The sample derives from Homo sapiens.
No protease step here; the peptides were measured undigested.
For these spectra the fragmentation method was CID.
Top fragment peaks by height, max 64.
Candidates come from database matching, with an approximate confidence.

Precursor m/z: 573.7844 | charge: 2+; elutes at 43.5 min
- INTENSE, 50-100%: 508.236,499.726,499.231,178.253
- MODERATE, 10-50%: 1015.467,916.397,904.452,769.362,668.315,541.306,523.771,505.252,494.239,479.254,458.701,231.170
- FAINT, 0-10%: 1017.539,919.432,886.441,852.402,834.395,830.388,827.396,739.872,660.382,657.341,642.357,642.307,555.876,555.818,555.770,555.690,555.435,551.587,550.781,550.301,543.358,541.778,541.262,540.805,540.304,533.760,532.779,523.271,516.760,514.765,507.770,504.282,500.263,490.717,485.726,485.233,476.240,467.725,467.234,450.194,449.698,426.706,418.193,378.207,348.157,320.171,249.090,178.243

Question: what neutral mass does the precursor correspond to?
The calculation (m/z − 1.00728) × 2 returns 1145.554 Da.

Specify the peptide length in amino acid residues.
The peptide has 9 residues.

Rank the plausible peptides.
YRNAYTM[+15.9949]VL 99%

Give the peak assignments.
y2+: 231.170
internal-TM[+15.9949]: 249.090
b2+: 320.171
internal-TM[+15.9949]V: 348.157
y3+: 378.207
b7-H2O++: 449.698
b7-NH3++: 450.194
b7++: 458.701
y4+: 479.254
b8-H2O++: 499.231
b8-NH3++: 499.726
b4+: 505.252
b8++: 508.236
b5+: 668.315
b6+: 769.362
y7+: 827.396
b7-CH4SO+: 852.402
b7+: 916.397
b8+: 1015.467
Likely interfering peptide: KLFDRPQEL, charge 2, m/z 573.32; its peaks: b4+ 504.282, y5+ 642.357, b5+ 660.382, y7+ 904.452, y8+ 1017.539